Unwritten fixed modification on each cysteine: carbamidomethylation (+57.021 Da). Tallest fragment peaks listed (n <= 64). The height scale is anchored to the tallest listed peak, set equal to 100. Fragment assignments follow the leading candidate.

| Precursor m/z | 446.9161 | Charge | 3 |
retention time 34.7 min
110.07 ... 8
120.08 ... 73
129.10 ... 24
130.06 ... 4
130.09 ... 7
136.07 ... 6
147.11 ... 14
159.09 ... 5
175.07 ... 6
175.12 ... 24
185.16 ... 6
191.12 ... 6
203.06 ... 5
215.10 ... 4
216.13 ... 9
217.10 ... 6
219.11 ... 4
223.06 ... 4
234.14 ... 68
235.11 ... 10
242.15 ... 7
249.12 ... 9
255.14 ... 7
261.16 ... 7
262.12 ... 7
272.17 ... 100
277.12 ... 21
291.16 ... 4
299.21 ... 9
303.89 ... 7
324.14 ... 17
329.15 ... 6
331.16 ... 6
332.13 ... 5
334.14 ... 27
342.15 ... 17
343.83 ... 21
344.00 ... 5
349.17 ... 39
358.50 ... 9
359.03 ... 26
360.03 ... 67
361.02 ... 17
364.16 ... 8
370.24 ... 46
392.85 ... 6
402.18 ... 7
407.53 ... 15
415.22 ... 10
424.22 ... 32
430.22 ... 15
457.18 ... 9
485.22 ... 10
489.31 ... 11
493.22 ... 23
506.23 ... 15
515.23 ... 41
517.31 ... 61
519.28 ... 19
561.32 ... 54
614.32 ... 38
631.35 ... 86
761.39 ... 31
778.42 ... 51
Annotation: y1 at 147.11, y2 at 234.14, y3 at 349.17, y5 at 561.32, b3 at 299.21, b4 at 370.24, b5 at 517.31, b6 at 631.35, b7 at 778.42, y1-18 at 129.10, y1-17 at 130.09, y2-18 at 216.13, y3-18 at 331.16, y4-18 at 430.22, b6-17 at 614.32, b7-17 at 761.39, a5 at 489.31, DS-28 internal at 175.07, AF-28 internal at 191.12, DS internal at 203.06, VD internal at 215.10, AF internal at 219.11, GIA internal at 242.15, FI internal at 261.16, FN internal at 262.12, IVDS internal at 415.22, imm(F) at 120.08
Putative peptide: KGIAFNFIVDSK
Estimated confidence: 99%
Close rivals: -
Elemental formula: C63H99N15O17 | Calculated mass: 1337.7343 Da | Matched intensity: 53% | Residues whose order the peaks leave open: K1-I3, I8-V9

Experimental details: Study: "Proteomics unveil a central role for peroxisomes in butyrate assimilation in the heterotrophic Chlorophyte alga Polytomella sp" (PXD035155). The analysed material came from Polytomella sp. SAG 198.80. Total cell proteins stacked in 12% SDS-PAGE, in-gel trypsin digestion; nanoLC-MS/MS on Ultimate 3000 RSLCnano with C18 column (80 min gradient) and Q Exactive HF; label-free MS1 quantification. Sample details: strain: SAG 198.80; material: cells; medium: HAP medium with acetate (1 gC/L); time: exponential growth phase. Cleaved with trypsin. Instrument = Q Exactive HF.